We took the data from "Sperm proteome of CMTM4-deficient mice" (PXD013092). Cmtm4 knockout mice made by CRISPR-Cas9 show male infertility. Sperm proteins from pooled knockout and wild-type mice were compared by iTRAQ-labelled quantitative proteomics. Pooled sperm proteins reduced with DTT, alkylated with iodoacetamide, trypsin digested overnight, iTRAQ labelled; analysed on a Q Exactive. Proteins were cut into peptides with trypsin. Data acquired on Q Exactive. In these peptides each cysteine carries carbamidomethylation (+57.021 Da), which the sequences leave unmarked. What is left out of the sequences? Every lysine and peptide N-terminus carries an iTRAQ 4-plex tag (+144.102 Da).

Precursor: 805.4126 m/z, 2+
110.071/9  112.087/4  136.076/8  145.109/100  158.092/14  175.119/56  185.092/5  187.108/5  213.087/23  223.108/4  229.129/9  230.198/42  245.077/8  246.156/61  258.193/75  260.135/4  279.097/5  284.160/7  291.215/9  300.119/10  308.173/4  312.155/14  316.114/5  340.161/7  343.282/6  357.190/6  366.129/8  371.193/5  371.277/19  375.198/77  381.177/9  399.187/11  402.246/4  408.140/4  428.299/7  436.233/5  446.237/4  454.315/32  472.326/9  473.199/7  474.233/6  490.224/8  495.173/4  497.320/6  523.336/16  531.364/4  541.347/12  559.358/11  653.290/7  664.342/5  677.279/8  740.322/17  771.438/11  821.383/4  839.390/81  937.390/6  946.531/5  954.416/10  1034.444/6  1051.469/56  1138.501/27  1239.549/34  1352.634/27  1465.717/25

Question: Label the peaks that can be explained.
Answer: immonium R-NH3 = 112.087, immonium Y = 136.076, tag ion = 145.109, y1-NH3 = 158.092, y1 = 175.119, SP internal = 185.092, VS internal = 187.108, PD internal = 213.087, y2-NH3 = 229.129, a1 = 230.198, DE internal = 245.077, y2 = 246.156, b1 = 258.193, YD internal = 279.097, SPD internal = 300.119, PDV internal = 312.155, DEA internal = 316.114, a2 = 343.282, y3-H2O = 357.190, SYD internal = 366.129, b2 = 371.277, y3 = 375.198, SPDV internal = 399.187, YDE internal = 408.140, b3-H2O = 454.315, b3 = 472.326, y4-NH3 = 473.199, y4 = 490.224, SYDE internal = 495.173, a4 = 531.364, b4-H2O = 541.347, b4 = 559.358, y5 = 653.290, PDVSYD internal = 677.279, y6 = 740.322, b6 = 771.438, y7-H2O = 821.383, y7 = 839.390, y8-NH3 = 937.390, y8 = 954.416, y9-NH3 = 1034.444, y9 = 1051.469, y10 = 1138.501, y11 = 1239.549, y12 = 1352.634

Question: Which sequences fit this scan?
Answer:
1) LLTSPDVSYDEAR, secure